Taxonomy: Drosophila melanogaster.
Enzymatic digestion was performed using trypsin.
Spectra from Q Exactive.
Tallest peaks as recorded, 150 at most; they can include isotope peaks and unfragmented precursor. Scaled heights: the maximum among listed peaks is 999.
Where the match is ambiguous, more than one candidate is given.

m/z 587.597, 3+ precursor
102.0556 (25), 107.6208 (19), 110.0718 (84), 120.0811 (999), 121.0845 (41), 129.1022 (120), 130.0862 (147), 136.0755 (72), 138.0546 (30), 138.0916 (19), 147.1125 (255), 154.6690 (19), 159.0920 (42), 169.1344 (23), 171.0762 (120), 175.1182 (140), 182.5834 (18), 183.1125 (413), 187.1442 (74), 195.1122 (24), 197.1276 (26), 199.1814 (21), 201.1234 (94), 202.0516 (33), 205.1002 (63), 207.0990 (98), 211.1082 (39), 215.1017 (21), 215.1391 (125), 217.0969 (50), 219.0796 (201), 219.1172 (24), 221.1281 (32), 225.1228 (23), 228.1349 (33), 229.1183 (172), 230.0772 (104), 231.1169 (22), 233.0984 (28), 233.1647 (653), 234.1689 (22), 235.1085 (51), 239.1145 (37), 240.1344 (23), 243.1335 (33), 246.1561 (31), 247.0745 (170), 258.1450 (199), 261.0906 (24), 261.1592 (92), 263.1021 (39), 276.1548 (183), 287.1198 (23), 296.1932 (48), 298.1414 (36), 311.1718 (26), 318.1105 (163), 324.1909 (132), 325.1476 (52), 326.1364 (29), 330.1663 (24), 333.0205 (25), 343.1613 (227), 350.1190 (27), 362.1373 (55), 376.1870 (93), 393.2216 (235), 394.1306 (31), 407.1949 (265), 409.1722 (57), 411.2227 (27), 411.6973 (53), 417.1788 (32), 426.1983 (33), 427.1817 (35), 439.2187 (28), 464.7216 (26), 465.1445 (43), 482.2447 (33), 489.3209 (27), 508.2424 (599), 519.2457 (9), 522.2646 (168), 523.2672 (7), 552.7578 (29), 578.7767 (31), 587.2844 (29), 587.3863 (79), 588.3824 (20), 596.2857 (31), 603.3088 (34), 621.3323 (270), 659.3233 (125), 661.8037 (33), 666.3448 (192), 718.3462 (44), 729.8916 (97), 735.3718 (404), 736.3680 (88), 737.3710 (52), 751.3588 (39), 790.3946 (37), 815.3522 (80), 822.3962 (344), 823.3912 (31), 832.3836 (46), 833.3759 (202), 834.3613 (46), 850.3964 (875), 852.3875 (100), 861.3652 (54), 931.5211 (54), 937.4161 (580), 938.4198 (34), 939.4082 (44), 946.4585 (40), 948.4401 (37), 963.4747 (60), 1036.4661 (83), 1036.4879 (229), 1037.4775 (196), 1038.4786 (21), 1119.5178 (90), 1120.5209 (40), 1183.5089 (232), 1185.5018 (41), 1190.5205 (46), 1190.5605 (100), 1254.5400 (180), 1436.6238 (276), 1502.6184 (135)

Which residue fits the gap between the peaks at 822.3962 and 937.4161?
The match is aspartate (D): gap 115.0199, residue mass 115.0269.

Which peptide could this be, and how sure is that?
LFDMAM[Oxidation]VDYHEFAR, strong

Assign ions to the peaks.
175.1182 [y(1)]; 246.1561 [y(2)]; 393.2216 [y(3)]; 522.2646 [y(4)]; 659.3233 [y(5)]; 330.1663 [y(5)++]; 822.3962 [y(6)]; 411.6973 [y(6)++]; 937.4161 [y(7)]; 1036.4879 [y(8)]; 1183.5089 [y(9)]; 1254.5400 [y(10)]; 261.1592 [b(2)]; 376.1870 [b(3)]; 939.4082 [b(8)]; 1119.5178 [y(9)-CH4SO]; 1190.5605 [y(10)-CH4SO]; 1436.6238 [y(12)-CH4SO]; 815.3522 [y(13)-H2O++]; 233.1647 [a(2)]; 318.1105 [int(DMA)]; 350.1190 [int(MAM[Oxidation])]; 362.1373 [int(M[Oxidation]VD)]; 465.1445 [int(DMAM[Oxidation])]; 102.0556 [E immonium]; 110.0718 [H immonium]; 120.0811 [F immonium]; 136.0755 [Y immonium]; 121.0845 [F immonium 13C]; 234.1689 [a(2) 13C]; 523.2672 [y(4) 13C]; 938.4198 [y(7) 13C]; 1120.5209 [y(9)-CH4SO 13C]

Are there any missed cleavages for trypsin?
None were missed.

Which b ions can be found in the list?
b2, b3 and b8.

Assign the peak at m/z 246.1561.
mz=246.1561; ion=y(2); description=the last 2 residues (AR), charge 1+

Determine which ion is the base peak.
At m/z 120.0811 the ion is F immonium, which denotes the immonium ion of phenylalanine.